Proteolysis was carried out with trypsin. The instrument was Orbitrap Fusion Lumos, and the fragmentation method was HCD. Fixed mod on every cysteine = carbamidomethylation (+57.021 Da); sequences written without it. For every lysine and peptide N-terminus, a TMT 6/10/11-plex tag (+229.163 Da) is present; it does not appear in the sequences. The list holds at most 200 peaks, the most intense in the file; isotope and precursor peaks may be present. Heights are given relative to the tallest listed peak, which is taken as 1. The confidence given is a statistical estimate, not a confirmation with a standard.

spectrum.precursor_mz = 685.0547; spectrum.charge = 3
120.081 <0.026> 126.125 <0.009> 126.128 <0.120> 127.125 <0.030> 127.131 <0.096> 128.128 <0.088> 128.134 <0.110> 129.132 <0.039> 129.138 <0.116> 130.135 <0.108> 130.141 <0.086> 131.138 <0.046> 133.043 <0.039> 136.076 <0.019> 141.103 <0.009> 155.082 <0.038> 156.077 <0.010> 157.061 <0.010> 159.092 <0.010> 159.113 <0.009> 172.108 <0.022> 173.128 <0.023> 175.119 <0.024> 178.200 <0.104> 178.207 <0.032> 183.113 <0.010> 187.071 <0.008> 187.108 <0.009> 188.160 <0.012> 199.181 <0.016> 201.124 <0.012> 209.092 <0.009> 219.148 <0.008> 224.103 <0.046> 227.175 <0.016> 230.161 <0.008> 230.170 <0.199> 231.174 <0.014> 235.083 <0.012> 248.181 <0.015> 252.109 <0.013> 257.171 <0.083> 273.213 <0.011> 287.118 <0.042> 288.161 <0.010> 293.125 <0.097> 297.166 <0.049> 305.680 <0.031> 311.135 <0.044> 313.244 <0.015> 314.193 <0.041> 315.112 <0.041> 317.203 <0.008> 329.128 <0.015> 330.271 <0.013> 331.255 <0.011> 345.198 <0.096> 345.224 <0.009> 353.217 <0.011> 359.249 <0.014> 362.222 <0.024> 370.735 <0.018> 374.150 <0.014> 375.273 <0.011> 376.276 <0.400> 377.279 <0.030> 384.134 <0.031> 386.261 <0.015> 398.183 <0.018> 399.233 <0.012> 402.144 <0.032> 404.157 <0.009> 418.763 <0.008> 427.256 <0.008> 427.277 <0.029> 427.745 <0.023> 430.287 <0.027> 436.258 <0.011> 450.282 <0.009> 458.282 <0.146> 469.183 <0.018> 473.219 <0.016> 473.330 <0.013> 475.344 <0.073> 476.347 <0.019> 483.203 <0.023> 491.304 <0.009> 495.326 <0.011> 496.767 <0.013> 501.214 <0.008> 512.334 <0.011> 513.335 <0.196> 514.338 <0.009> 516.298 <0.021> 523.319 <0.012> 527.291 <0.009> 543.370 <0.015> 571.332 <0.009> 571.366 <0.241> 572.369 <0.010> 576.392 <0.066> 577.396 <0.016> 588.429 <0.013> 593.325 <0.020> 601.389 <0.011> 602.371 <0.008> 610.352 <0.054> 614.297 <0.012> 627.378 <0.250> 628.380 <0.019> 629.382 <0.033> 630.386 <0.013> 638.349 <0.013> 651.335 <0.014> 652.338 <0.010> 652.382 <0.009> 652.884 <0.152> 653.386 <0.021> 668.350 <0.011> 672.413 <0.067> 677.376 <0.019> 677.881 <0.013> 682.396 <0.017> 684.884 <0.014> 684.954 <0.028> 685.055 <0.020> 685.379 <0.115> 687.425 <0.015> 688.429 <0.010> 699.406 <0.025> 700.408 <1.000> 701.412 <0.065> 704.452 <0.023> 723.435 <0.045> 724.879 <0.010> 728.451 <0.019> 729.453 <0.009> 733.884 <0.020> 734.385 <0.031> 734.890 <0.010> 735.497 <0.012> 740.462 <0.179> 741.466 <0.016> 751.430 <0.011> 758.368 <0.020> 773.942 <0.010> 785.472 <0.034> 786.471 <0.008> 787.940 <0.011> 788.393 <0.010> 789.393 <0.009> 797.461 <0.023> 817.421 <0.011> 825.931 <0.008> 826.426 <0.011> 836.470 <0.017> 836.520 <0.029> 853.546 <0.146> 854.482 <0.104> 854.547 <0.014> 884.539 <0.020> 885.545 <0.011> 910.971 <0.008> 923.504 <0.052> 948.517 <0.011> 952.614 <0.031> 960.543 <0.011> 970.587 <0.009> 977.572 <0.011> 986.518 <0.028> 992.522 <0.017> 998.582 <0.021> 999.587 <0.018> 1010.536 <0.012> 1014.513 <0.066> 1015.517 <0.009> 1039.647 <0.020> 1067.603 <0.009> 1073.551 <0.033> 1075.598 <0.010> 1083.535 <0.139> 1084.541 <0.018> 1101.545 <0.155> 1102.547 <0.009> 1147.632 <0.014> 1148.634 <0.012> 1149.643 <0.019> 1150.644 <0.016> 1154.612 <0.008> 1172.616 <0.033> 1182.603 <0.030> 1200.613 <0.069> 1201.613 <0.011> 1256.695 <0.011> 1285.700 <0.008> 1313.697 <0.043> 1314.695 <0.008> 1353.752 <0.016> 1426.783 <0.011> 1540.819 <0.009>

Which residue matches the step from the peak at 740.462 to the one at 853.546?
Here the gap is 113.084, a match for leucine or isoleucine (L/I) with its residue mass of 113.084.

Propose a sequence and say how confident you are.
{"DLLEPGCSVLLNHK": 0.99}

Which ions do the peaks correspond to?
126.125 reporter ion
126.128 reporter ion
127.125 reporter ion
127.131 reporter ion
128.128 reporter ion
128.134 reporter ion
129.132 reporter ion
129.138 reporter ion
130.135 reporter ion
130.141 reporter ion
131.138 reporter ion
133.043 imm(C(cam))
155.082 internal PG
159.113 internal SV-28
187.108 internal SV
199.181 internal LL-28
227.175 internal LL
230.170 whole tag
231.174 whole tag isotope
252.109 internal NH
257.171 y2^2+
305.680 y3-17^2+
314.193 y3^2+
315.112 internal PGC
317.203 a1
345.198 b1
359.249 y1-17
362.222 y4-17^2+
370.735 y4^2+
376.276 y1
377.279 y1 isotope
402.144 internal PGCS
404.157 internal GCSV
418.763 y5-17^2+
427.277 y5^2+
430.287 a2
458.282 b2
495.326 y2-18
501.214 internal PGCSV
513.335 y2
514.338 y2 isotope
543.370 a3
571.366 b3
572.369 b3 isotope
610.352 y3-17
614.297 internal PGCSVL
627.378 y3
628.380 y3 isotope
672.413 a4
677.376 y10^2+
677.881 y10^2+ isotope
682.396 b4-18
685.055 p^3+
700.408 b4
701.412 b4 isotope
723.435 y4-17
740.462 y4
741.466 y4 isotope
797.461 b5
836.470 b6-18
836.520 y5-17
853.546 y5
854.482 b6
854.547 y5 isotope
952.614 y6
986.518 a7
1014.513 b7
1015.517 b7 isotope
1039.647 y7
1073.551 a8
1083.535 b8-18
1084.541 b8-18 isotope
1101.545 b8
1102.547 b8 isotope
1172.616 a9
1182.603 b9-18
1200.613 b9
1201.613 b9 isotope
1256.695 y9
1285.700 a10
1313.697 b10
1314.695 b10 isotope
1353.752 y10
1426.783 b11
1540.819 b12